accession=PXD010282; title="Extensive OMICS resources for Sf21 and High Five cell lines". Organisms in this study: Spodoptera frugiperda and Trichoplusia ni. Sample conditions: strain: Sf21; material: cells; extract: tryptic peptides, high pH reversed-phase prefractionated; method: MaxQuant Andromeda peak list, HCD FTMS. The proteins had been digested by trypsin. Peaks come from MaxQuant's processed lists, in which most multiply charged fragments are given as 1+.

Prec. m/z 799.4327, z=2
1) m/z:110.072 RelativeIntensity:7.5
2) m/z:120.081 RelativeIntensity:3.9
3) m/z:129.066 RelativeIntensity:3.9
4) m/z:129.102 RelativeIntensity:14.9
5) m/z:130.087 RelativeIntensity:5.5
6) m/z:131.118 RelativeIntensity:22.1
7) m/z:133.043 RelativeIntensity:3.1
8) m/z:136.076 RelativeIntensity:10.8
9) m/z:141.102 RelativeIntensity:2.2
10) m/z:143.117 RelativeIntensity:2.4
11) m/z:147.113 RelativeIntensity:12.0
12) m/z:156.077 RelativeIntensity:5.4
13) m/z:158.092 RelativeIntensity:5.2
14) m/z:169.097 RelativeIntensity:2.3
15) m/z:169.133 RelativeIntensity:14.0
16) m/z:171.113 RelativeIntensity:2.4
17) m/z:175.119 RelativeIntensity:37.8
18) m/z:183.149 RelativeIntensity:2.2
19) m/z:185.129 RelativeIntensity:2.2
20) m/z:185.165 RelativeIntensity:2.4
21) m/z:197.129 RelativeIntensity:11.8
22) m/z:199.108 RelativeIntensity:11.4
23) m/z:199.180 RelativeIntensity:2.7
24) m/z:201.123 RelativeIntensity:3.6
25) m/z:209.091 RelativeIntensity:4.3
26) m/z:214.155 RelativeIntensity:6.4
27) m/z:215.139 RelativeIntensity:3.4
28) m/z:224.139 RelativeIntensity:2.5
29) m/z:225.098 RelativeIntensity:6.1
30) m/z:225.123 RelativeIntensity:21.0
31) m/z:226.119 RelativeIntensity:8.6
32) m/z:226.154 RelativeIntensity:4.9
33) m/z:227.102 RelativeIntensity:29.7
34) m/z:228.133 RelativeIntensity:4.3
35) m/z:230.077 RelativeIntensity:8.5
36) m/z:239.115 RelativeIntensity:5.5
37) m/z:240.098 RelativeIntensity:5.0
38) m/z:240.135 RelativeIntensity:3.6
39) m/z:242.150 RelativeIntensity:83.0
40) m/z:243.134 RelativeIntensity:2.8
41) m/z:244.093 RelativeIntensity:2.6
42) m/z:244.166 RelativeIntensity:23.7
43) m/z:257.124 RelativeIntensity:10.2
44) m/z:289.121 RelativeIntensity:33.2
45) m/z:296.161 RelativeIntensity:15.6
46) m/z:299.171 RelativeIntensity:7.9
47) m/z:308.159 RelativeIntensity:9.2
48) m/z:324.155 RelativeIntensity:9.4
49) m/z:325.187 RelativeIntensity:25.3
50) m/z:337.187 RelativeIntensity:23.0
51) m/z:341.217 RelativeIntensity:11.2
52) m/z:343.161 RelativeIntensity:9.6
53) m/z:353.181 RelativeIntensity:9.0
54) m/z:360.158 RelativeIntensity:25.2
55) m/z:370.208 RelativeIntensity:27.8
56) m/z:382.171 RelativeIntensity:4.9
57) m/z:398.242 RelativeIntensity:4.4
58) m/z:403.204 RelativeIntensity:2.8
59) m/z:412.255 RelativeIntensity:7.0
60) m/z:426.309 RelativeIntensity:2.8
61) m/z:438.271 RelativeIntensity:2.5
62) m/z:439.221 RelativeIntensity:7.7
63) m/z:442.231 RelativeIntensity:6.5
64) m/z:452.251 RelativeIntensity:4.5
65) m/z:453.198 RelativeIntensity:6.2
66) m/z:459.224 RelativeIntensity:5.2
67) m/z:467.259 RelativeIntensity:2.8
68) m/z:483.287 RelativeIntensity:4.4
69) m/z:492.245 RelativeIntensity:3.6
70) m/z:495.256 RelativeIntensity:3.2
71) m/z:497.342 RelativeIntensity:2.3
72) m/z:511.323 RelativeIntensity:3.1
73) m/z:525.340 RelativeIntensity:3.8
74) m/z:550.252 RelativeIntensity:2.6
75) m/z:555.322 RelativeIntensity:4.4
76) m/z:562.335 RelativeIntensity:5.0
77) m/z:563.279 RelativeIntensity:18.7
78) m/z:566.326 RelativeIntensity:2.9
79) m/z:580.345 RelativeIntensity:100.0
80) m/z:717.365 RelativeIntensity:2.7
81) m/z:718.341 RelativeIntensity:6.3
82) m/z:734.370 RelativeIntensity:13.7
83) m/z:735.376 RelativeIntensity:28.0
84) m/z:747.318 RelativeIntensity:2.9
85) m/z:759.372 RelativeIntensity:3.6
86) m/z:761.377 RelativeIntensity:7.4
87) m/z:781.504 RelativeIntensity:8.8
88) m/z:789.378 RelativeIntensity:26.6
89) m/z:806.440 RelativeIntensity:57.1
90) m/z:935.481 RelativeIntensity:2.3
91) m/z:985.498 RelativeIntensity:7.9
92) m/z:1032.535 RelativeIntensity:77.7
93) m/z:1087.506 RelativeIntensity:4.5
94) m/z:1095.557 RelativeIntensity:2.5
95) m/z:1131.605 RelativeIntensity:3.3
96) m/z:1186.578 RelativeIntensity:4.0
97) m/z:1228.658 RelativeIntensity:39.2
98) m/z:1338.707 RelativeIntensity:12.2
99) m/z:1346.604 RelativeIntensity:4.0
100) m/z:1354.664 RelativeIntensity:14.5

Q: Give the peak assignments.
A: 129.102 -> y1-H2O | 130.087 -> y1-NH3 | 141.102 -> int(PA-CO) | 147.113 -> y1 | 169.097 -> int(PA) | 169.133 -> int(PV-CO) | 197.129 -> int(PV) | 199.108 -> int(PE-CO) | 209.091 -> int(PE-H2O) | 214.155 -> a2 | 224.139 -> b2-H2O | 225.123 -> b2-NH3 | 226.119 -> int(QP) | 226.154 -> y2-H2O | 227.102 -> int(PE) | 240.135 -> int(PAA) | 242.150 -> b2 | 244.166 -> y2 | 257.124 -> int(QQ) | 324.155 -> int(PEP) | 325.187 -> int(QPV) | 337.187 -> int(PPAA) | 353.181 -> b3-NH3 | 370.208 -> b3 | 453.198 -> int(PEPE) | 467.259 -> b4 | 492.245 -> int(PEPPA) | 550.252 -> int(PEPEP) | 563.279 -> int(PEPPAA) | 566.326 -> b5 | 580.345 -> y6 | 734.370 -> y14-NH3^2 | 806.440 -> y8 | 935.481 -> y9 | 1032.535 -> y10 | 1131.605 -> y11 | 1228.658 -> y12 | 1338.707 -> y13-H2O

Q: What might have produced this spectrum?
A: {"LQQPVPEPEPPAAPK": "confident"}

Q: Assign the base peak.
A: At m/z 580.345 the ion is y6, which denotes the last 6 residues (PPAAPK), charge 1+.

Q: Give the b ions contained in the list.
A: b2, b3, b4 and b5.

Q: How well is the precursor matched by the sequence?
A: Error in ppm: -0.2 (calculated m/z 799.4329).

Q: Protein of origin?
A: SFRICE_002918 (SFRICE_002918, A0A2H1VEI4, Spodoptera frugiperda), residues 1050 to 1064 (shared; other genes: 1).